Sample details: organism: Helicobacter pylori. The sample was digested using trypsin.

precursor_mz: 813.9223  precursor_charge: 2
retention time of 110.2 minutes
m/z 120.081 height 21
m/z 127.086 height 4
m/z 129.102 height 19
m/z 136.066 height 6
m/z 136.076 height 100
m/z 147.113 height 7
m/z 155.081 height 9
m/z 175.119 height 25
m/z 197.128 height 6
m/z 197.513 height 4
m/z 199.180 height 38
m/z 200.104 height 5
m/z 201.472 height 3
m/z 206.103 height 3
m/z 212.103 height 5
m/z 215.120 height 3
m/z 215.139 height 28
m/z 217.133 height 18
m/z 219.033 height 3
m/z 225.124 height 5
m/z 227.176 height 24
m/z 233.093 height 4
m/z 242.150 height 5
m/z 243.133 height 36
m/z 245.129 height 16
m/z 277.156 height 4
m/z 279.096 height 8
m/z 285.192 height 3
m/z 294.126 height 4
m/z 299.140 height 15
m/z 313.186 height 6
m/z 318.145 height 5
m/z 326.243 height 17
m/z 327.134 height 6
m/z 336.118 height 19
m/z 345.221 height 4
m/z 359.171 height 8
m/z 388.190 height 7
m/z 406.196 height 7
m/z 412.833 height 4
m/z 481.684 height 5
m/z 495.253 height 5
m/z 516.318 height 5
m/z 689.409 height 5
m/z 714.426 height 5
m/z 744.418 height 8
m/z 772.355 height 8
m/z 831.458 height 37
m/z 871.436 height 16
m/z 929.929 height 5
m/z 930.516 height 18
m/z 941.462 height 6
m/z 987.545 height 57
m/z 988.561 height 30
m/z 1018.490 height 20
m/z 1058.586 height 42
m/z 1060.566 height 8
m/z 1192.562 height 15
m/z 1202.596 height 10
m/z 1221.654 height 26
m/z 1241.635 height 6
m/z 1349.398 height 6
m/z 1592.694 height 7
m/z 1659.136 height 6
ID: ELYYAGVSEIVVER 99%
Modified residues: none
Molecular formula: C74H115N17O24
Calculated monoisotopic mass: 1625.8301 Da
Backbone bonds with an ion: 8 of 13
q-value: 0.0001
Order taken from the database: E1-L2, E9-E13
Fragment ions: 136.076 is immonium Y; 175.119 is y1; 215.139 is a2; 225.124 is b2-H2O; 243.133 is b2; 277.156 is int(LY); 299.140 is int(YY-CO); 327.134 is int(YY); 388.190 is b3-H2O; 406.196 is b3; 744.418 is y6; 831.458 is y7; 930.516 is y8; 987.545 is y9; 1058.586 is y10; 1221.654 is y11